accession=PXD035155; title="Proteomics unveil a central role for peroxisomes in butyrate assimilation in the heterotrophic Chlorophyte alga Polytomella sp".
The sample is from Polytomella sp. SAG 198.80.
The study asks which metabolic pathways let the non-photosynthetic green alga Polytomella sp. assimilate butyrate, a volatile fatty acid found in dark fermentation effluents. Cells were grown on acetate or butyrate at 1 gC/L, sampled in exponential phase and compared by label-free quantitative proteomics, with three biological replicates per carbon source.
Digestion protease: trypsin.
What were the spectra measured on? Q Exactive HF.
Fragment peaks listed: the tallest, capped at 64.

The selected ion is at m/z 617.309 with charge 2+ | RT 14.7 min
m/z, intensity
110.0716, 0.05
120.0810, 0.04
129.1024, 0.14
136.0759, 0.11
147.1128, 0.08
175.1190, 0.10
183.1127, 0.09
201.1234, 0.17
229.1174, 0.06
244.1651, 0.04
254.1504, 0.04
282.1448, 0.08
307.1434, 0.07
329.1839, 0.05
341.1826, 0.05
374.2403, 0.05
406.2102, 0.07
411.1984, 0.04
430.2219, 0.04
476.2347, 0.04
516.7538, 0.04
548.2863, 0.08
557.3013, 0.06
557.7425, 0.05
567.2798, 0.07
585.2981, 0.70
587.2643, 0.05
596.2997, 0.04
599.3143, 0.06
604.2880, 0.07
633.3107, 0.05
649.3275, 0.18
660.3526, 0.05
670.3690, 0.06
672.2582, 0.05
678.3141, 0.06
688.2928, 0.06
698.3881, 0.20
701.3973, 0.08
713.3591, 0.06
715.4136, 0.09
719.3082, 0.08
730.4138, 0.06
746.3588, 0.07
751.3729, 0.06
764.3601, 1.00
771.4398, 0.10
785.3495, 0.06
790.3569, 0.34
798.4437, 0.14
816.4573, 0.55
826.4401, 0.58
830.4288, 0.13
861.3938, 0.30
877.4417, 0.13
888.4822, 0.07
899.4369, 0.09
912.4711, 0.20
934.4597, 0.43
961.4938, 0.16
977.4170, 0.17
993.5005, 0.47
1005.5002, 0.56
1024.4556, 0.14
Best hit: EVAGIDTC[Propionamide]AGVK
Probability: 70%
Neutral mass: 1232.603 Da
Peak annotations: 147.11: y1+, 374.24: y4+, 548.29: y5+, 649.33: y6+, 764.36: y7+, 877.44: y8+, 934.46: y9+, 1005.50: y10+, 229.12: b2+, 129.10: y1-H2O+, 746.36: y7-H2O+, 430.22: y8-H2O++, 282.14: b3-H2O+, 567.28: b6-H2O+, 201.12: a2+